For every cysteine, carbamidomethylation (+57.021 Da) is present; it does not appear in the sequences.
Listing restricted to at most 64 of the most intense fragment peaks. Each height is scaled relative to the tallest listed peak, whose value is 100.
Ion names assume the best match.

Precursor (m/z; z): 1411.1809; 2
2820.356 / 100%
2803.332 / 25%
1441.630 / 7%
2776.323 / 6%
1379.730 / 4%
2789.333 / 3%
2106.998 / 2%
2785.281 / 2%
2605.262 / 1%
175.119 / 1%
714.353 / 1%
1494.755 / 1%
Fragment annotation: y1 (175.119); b7 (714.353); y13 (1379.730); b14 (1441.630); y14 (1494.755); y20 (2106.998); y25 (2605.262); parent (2820.356)
Peptide matches:
1. NTPSASRPANNSEDNNVSSYLSGLLGR with an M+1 precursor, 60%

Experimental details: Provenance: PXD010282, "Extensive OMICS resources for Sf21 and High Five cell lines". Species listed for the study: Spodoptera frugiperda and Trichoplusia ni. Sample details: strain: Sf21; material: cells; extract: tryptic peptides, high pH reversed-phase prefractionated; method: MaxQuant Andromeda peak list, HCD FTMS. Proteins were digested with trypsin. Fragments with a clear isotope pattern were recalculated as singly charged ions.